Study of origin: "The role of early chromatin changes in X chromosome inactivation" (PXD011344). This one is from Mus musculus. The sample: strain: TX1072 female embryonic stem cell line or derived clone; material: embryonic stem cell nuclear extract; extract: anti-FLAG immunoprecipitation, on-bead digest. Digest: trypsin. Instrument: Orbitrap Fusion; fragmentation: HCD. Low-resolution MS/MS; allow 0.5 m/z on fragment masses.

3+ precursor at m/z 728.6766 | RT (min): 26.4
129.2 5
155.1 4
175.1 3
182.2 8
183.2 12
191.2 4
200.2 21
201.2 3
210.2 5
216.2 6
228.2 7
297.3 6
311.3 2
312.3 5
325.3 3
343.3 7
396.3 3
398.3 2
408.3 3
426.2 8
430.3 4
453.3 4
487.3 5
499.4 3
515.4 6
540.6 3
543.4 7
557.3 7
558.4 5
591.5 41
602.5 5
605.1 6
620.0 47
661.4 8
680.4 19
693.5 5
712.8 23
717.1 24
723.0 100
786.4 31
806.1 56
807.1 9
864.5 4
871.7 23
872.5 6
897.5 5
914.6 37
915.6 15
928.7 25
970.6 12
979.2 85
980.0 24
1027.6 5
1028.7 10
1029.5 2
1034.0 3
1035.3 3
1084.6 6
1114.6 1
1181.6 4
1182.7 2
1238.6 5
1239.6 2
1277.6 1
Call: QVTNMWSEQERDTFREK
Certainty: near certain
Calculated mass: 2183.0066 Da
Precursor mass error: +0.6 ppm
Intensity explained: 49%
Cleavages seen: 8 of 16
Observed mass: 2183.008 Da
Marked peaks: precursor-H2O^3 723.0; y15^2 979.2; y12^2 806.1; y14^2 928.7; y11^2 712.8; y13^2 871.7; a2 200.2; y5 680.4; y16^2 1028.7; b4-NH3 426.2; b2 228.2; b5-NH3 557.3; y9^2 605.1; y1-H2O 129.2; b3-H2O 311.3